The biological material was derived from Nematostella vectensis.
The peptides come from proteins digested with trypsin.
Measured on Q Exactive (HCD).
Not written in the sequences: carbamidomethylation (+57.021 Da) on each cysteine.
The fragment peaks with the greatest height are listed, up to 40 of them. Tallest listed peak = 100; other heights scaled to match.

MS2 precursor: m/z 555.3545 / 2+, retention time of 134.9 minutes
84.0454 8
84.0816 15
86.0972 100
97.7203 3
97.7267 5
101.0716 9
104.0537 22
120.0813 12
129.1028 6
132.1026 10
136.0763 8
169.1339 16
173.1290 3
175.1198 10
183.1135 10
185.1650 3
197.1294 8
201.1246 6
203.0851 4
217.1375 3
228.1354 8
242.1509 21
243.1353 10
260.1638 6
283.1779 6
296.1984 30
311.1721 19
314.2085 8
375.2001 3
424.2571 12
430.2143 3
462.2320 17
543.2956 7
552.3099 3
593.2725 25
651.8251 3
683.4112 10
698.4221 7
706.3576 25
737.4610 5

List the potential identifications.
VTLLPGGVIQI
Reliability: 0.99
Other candidates: nothing close

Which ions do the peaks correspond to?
[(132.1026, "y1+ +I"), (260.1638, "y2+ +Q"), (683.4112, "y7+"), (201.1246, "b2+ +VT"), (314.2085, "b3+ +L"), (737.4610, "b8+"), (242.1509, "y2-H2O+"), (243.1353, "y2-NH3+"), (183.1135, "b2-H2O+"), (296.1984, "b3-H2O+"), (173.1290, "a2+"), (311.1721, "int(PGGV)"), (424.2571, "int(PGGVI)"), (84.0454, "Imm-Q-NH3"), (86.0972, "Imm-L/I"), (101.0716, "Imm-Q")]

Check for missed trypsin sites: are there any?
None were missed.

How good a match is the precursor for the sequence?
With a calculated m/z of 555.3501, the error comes to +8.0 ppm.